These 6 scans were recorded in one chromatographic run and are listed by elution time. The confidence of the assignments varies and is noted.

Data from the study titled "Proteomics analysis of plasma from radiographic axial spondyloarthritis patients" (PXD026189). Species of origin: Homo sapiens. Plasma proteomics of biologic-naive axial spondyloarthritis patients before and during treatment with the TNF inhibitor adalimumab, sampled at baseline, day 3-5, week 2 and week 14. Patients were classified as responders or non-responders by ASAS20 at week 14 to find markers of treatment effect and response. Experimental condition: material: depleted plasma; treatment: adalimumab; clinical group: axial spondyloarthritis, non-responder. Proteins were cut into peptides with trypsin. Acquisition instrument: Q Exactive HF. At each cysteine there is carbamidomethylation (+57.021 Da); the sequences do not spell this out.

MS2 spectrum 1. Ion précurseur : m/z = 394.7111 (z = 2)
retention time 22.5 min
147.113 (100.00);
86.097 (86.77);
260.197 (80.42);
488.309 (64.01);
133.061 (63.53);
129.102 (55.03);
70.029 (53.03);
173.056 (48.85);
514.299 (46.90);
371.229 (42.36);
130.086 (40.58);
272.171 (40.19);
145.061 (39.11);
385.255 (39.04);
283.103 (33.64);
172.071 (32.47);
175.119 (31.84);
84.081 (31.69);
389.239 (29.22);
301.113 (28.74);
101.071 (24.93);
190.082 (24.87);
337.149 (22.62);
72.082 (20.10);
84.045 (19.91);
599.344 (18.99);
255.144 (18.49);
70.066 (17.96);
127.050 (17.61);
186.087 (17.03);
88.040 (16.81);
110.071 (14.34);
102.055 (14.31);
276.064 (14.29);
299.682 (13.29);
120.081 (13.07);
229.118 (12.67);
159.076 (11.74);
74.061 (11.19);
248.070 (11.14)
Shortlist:
#1 N(deam)GQVEIK, probable
Chemical formula: C33H57N9O13 | Calculated mass: 787.4076 Da | From protein: C4b-binding protein alpha chain (C4BPA, P04003) | Taxon: Homo sapiens | Stretches of unproven order: N1-G2
What each peak is:
ion	m/z
immonium V	72.082
immonium E-H2O	84.045
immonium K-NH3	84.081
immonium L/I	86.097
a1	88.040
immonium Q	101.071
immonium E	102.055
y1-H2O	129.102
y1-NH3	130.086
a2	145.061
y1	147.113
b2	173.056
int GQ	186.087
int VE	229.118
y2	260.197
b3-H2O	283.103
y5-H2O++	299.682
b3	301.113
y3-H2O	371.229
y3	389.239
y4	488.309
y5-NH3	599.344

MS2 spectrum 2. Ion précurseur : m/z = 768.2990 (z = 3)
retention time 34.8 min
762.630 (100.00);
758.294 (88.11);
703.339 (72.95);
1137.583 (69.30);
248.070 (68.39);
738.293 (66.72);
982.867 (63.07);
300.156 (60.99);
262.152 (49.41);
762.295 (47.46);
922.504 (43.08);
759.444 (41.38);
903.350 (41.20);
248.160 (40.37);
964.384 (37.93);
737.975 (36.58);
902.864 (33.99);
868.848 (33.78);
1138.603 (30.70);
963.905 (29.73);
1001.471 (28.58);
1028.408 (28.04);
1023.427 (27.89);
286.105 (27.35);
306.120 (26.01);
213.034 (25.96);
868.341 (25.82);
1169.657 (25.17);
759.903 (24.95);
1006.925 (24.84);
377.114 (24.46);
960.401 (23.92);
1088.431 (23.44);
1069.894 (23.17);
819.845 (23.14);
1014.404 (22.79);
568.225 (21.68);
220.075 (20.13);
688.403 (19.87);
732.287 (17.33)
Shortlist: unknown

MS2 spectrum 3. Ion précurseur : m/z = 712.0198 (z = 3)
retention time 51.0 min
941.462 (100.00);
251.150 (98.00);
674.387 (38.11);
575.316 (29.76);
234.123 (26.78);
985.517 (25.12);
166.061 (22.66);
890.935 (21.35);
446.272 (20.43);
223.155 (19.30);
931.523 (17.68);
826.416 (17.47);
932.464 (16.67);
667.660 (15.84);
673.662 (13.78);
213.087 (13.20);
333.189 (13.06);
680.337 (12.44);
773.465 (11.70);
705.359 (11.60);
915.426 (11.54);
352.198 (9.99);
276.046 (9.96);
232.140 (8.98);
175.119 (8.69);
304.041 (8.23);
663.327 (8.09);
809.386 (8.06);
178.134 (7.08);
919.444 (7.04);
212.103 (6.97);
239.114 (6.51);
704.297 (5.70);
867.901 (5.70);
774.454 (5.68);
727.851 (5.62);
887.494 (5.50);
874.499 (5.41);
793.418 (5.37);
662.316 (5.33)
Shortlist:
#1 LHTEAQIQEEGTVVELTGR with an aluminium ion in place of three protons (+23.958 Da) (unlocalised), probable
From protein: Alpha-2-macroglobulin (A2M, P01023) | Taxon: Homo sapiens
What each peak is:
ion	m/z
y1	175.119
a2	223.155
y2	232.140
int HT	239.114
b2	251.150
y3	333.189
b3	352.198
y4	446.272
y5	575.316
y6	674.387
b6	680.337
y13++	727.851
b7	793.418
y8	874.499
y9	931.523

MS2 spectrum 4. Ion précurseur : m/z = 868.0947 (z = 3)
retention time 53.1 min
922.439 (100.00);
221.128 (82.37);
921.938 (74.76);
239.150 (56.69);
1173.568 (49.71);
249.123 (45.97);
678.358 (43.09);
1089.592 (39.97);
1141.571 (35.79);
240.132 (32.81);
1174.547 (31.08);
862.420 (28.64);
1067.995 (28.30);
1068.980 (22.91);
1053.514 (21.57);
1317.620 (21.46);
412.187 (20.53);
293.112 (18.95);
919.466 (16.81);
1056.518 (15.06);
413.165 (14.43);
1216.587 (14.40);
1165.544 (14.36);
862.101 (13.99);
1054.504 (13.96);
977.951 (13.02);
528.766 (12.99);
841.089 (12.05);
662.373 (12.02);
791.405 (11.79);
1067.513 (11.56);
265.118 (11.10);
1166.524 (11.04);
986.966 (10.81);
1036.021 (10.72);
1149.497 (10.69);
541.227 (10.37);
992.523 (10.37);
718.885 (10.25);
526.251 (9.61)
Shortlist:
#1 QKPDGVFQEDAPVIHQEM(ox)IGGLR, carrying a sodium ion in place of a proton (+21.982 Da) at an undetermined site, possible
What each peak is:
ion	m/z
b2-H2O	239.150
b2-NH3	240.132
b5	526.251
y9++	528.766
y6	662.373
y13++	718.885
y7	791.405
parent-H2O+++	862.101
parent-NH3+++	862.420
y8	919.466
y9-CH4SO	992.523
y9	1056.518
y19++	1067.513
b10-NH3	1149.497
b10	1166.524
y21++	1173.568

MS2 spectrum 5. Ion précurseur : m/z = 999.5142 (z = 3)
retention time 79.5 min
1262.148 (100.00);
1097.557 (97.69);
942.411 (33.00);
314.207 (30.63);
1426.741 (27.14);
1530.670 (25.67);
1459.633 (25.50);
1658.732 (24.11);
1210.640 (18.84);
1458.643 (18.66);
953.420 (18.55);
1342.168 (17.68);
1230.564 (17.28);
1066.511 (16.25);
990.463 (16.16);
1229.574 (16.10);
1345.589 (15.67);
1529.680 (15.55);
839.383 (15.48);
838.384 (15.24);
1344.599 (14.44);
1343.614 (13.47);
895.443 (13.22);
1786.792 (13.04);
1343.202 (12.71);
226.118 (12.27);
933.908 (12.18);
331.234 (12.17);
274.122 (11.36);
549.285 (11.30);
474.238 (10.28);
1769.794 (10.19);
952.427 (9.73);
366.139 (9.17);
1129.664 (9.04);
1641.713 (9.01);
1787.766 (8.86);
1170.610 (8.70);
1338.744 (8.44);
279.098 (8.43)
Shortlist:
#1 SLLCPSGGEVSEELSLKLPPNVVEESAR, possible
What each peak is:
ion	m/z
b3	314.207
b4	474.238
y10++	549.285
y10	1097.557
y11	1210.640
y24++	1262.148
y12	1338.744
y25++	1342.168
b13	1345.589

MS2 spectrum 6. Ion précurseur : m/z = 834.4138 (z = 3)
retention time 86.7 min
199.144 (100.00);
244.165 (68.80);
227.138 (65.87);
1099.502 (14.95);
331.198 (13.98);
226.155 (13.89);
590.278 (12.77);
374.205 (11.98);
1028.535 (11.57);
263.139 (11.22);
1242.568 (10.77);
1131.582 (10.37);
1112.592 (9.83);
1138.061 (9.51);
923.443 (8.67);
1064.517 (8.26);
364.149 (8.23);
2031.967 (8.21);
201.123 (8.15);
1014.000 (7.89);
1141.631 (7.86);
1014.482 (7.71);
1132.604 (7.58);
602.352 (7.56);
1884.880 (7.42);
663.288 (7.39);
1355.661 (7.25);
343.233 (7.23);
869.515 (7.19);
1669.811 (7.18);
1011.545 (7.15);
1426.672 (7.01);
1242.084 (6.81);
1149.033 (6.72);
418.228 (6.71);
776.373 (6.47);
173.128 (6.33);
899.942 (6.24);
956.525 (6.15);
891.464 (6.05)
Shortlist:
#1 (+26)-SLFTDLEAENDVLHCVAFAVPK, probable
Calculated mass: 2500.2308 Da | From protein: Alpha-2-macroglobulin (A2M, P01023) | Taxon: Homo sapiens | Stretches of unproven order: S1-L2, A8-V12, C15-A19, P21-K22
What each peak is:
ion	m/z
a2	199.144
y2-H2O	226.155
b2	227.138
y2	244.165
y3	343.233
int FTD	364.149
b3	374.205
b5	590.278
y8	891.464
y16++	899.942
y18++	1014.000
b9-H2O	1014.482
y9	1028.535
y19++	1064.517
y20++	1138.061
y10	1141.631
y15	1669.811